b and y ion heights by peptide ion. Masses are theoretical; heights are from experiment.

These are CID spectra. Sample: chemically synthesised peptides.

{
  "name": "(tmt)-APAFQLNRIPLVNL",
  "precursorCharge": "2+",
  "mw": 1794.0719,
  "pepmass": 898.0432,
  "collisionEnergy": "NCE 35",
  "peaks": [[301.207,0.229,"b1"],[345.213,0.029,"y3"],[398.260,0.014,"b2"],[458.297,0.029,"y4"],[469.297,0.057,"b3"],[555.350,0.229,"y5"],[564.330,0.214,"b8++"],[616.366,0.086,"b4"],[620.872,0.214,"b9++"],[668.434,0.114,"y6"],[669.398,0.129,"b10++"],[725.940,0.486,"b11++"],[744.424,0.143,"b5"],[747.943,0.129,"y13++"],[775.474,0.857,"b12++"],[824.535,0.171,"y7"],[832.496,0.971,"b13++"],[857.508,0.200,"b6"],[938.578,0.071,"y8"],[971.551,0.043,"b7"],[1051.662,0.114,"y9"],[1127.652,0.129,"b8"],[1179.721,0.100,"y10"],[1240.736,0.400,"b9"],[1326.789,0.071,"y11"],[1397.826,0.029,"y12"],[1450.873,0.043,"b11"],[1494.879,1.000,"y13"],[1549.942,0.057,"b12"]]
}

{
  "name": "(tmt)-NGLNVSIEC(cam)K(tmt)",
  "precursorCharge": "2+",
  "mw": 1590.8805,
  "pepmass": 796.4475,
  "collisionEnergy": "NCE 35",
  "peaks": [[344.213,0.160,"b1"],[376.276,0.140,"y1"],[401.235,0.200,"b2"],[514.319,0.270,"b3"],[536.306,0.560,"y2"],[628.362,0.600,"b4"],[665.349,0.480,"y3"],[727.430,0.640,"b5"],[778.433,0.340,"y4"],[814.462,0.310,"b6"],[865.465,1.000,"y5"],[927.546,0.180,"b7"],[964.534,0.260,"y6"],[1056.589,0.520,"b8"],[1078.576,0.520,"y7"],[1191.661,0.090,"y8"],[1216.619,0.120,"b9"],[1248.682,0.250,"y9"]]
}

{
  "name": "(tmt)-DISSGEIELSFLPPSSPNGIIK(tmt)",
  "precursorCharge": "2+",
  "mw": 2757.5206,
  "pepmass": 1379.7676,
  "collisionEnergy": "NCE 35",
  "peaks": [[489.360,0.040,"y2"],[659.465,0.150,"y4"],[689.367,0.030,"b5"],[818.409,0.120,"b6"],[870.561,0.080,"y6"],[931.493,0.060,"b7"],[957.593,0.070,"y7"],[1044.625,0.110,"y8"],[1060.536,0.150,"b8"],[1107.615,0.040,"y19++"],[1141.678,0.020,"y9"],[1151.131,0.030,"y20++"],[1173.620,0.200,"b9"],[1238.731,1.000,"y10"],[1260.652,0.260,"b10"],[1351.815,0.190,"y11"],[1407.720,0.180,"b11"],[1498.883,0.070,"y12"],[1520.805,0.800,"b12"],[1585.915,0.020,"y13"],[1617.857,0.030,"b13"],[1698.999,0.200,"y14"],[1828.042,0.020,"y15"]]
}

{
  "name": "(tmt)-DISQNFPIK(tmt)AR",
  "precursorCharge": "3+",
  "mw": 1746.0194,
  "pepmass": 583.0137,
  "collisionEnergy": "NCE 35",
  "peaks": [[175.119,0.048,"y1"],[345.197,0.262,"b1"],[407.279,0.214,"y5++"],[458.281,0.238,"b2"],[480.813,0.119,"y6++"],[537.835,0.071,"y7++"],[545.313,0.190,"b3"],[601.864,0.071,"y8++"],[603.414,0.071,"y3"],[645.380,0.286,"y9++"],[673.372,0.286,"b4"],[701.922,0.476,"y10++"],[716.498,0.048,"y4"],[751.443,0.286,"b9++"],[786.961,0.381,"b10++"],[787.415,1.000,"b5"],[813.551,0.595,"y5"],[934.483,0.190,"b6"],[960.619,0.048,"y6"],[1074.662,0.024,"y7"]]
}

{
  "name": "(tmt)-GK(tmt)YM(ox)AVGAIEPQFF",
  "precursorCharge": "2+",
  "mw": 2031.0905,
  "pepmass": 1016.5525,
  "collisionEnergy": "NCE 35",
  "peaks": [[441.213,0.010,"y3"],[538.266,0.520,"y4"],[591.341,0.070,"b7++"],[626.860,0.230,"b8++"],[644.450,0.030,"b2"],[667.309,0.050,"y5"],[683.402,0.200,"b9++"],[747.923,0.730,"b10++"],[780.393,0.020,"y6"],[796.450,0.060,"b11++"],[807.513,0.040,"b3"],[851.430,0.040,"y7"],[860.479,0.420,"b12++"],[908.451,0.050,"y8"],[934.013,0.360,"b13++"],[954.548,0.050,"b4"],[1025.585,0.060,"b5"],[1078.557,0.010,"y10"],[1124.654,0.290,"b6"],[1181.675,0.060,"b7"],[1252.712,0.180,"b8"],[1365.797,0.400,"b9"],[1494.839,1.000,"b10"]]
}

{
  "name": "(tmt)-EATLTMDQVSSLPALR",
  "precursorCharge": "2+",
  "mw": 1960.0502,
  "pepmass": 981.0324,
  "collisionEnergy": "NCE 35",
  "peaks": [[359.213,0.238,"b1"],[430.250,0.238,"b2"],[456.293,0.381,"y4"],[531.298,0.381,"b3"],[569.377,0.095,"y5"],[644.382,0.428,"b4"],[656.409,0.095,"y6"],[659.345,0.095,"y12++"],[743.441,0.333,"y7"],[745.429,0.381,"b5"],[842.509,0.190,"y8"],[876.470,0.190,"b6"],[970.568,0.810,"y9"],[991.497,1.000,"b7"],[1085.595,0.381,"y10"],[1119.555,0.238,"b8"],[1216.635,0.381,"y11"],[1218.624,0.333,"b9"],[1305.656,0.095,"b10"],[1317.683,0.667,"y12"],[1392.688,0.095,"b11"],[1430.767,0.333,"y13"],[1505.772,0.238,"b12"],[1531.815,0.286,"y14"],[1602.825,0.381,"b13"],[1786.946,0.143,"b15"]]
}

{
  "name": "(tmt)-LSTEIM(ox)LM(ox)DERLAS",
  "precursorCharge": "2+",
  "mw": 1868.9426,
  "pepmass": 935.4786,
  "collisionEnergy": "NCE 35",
  "peaks": [[343.254,0.125,"b1"],[430.286,0.107,"b2"],[446.272,0.250,"y4"],[531.334,0.071,"b3"],[575.315,1.000,"y5"],[660.377,0.250,"b4"],[690.342,0.089,"y6"],[764.355,0.036,"y13++"],[773.461,0.303,"b5"],[790.897,0.107,"b11++"],[837.377,0.054,"y7"],[847.439,0.179,"b12++"],[882.957,0.500,"b13++"],[920.496,0.089,"b6"],[950.461,0.054,"y8"],[1033.580,0.161,"b7"],[1097.497,0.054,"y9"],[1180.615,0.036,"b8"],[1210.581,0.054,"y10"],[1295.642,0.357,"b9"],[1339.623,0.018,"y11"],[1424.685,0.036,"b10"],[1440.671,0.018,"y12"],[1527.703,0.089,"y13"]]
}

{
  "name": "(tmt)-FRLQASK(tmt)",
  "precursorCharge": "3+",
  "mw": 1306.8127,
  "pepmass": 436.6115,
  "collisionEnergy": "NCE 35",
  "peaks": [[188.642,0.040,"y1++"],[232.158,0.070,"y2++"],[267.173,0.330,"b2++"],[323.716,0.130,"b3++"],[331.705,0.040,"y4++"],[376.276,0.510,"y1"],[377.239,0.180,"b1"],[387.745,0.200,"b4++"],[423.263,0.210,"b5++"],[463.308,1.000,"y2"],[466.298,0.150,"y6++"],[533.340,0.050,"b2"],[534.345,0.820,"y3"],[646.424,0.170,"b3"],[662.403,0.090,"y4"],[774.482,0.030,"b4"],[775.488,0.090,"y5"],[932.552,0.010,"b6"]]
}

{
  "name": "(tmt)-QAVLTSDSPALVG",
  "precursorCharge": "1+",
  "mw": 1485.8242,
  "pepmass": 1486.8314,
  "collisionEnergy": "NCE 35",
  "peaks": [[429.266,0.050,"b2"],[528.334,0.170,"b3"],[641.418,0.220,"b4"],[742.466,0.190,"b5"],[829.498,0.070,"b6"],[846.420,0.020,"y9"],[944.525,0.870,"b7"],[1031.557,0.530,"b8"],[1128.610,0.030,"b9"],[1199.647,0.290,"b10"],[1312.731,0.640,"b11"],[1411.799,1.000,"b12"]]
}

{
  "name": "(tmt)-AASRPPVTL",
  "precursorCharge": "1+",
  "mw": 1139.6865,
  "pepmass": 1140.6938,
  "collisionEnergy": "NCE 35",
  "peaks": [[372.244,0.155,"b2"],[429.271,0.031,"y4"],[459.276,0.155,"b3"],[526.324,0.443,"y5"],[615.378,1.000,"b4"],[682.425,0.052,"y6"],[712.430,0.010,"b5"],[769.457,0.052,"y7"],[840.494,0.052,"y8"],[908.552,0.113,"b7"],[1009.599,0.361,"b8"]]
}

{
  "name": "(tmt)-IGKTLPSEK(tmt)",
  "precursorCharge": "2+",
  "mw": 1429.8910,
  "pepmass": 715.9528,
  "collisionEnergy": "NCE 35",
  "peaks": [[345.205,0.140,"y4++"],[376.276,0.350,"y1"],[400.276,0.360,"b2"],[401.747,0.160,"y5++"],[452.271,0.020,"y6++"],[516.319,0.030,"y7++"],[528.371,0.470,"b3"],[544.829,1.000,"y8++"],[689.403,0.010,"y4"],[742.502,0.040,"b5"],[903.535,0.220,"y6"],[1031.630,0.300,"y7"],[1055.630,0.230,"b8"],[1088.651,0.030,"y8"]]
}

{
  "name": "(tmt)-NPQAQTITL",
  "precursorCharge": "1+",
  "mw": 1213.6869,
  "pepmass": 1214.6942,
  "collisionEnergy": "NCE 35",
  "peaks": [[344.213,0.111,"b1"],[441.266,0.037,"b2"],[569.324,0.352,"b3"],[640.362,0.500,"b4"],[768.420,0.685,"b5"],[869.468,0.796,"b6"],[871.488,0.315,"y8"],[982.552,1.000,"b7"],[1083.600,0.389,"b8"]]
}

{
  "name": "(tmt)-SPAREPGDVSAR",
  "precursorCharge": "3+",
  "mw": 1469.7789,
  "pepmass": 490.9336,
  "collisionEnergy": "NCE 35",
  "peaks": [[175.119,0.050,"y1"],[317.202,0.050,"b1"],[321.200,0.120,"b4++"],[333.188,0.030,"y3"],[351.182,0.070,"y7++"],[385.722,0.210,"b5++"],[414.255,0.030,"b2"],[415.704,0.020,"y8++"],[432.257,0.460,"y4"],[434.248,0.030,"b6++"],[462.759,0.040,"b7++"],[520.272,1.000,"b8++"],[529.273,0.020,"y10++"],[547.283,0.030,"y5"],[569.806,0.070,"b9++"],[577.799,0.100,"y11++"],[604.305,0.120,"y6"],[613.322,0.170,"b10++"],[641.393,0.030,"b4"],[648.841,0.160,"b11++"],[701.358,0.220,"y7"],[830.400,0.040,"y8"]]
}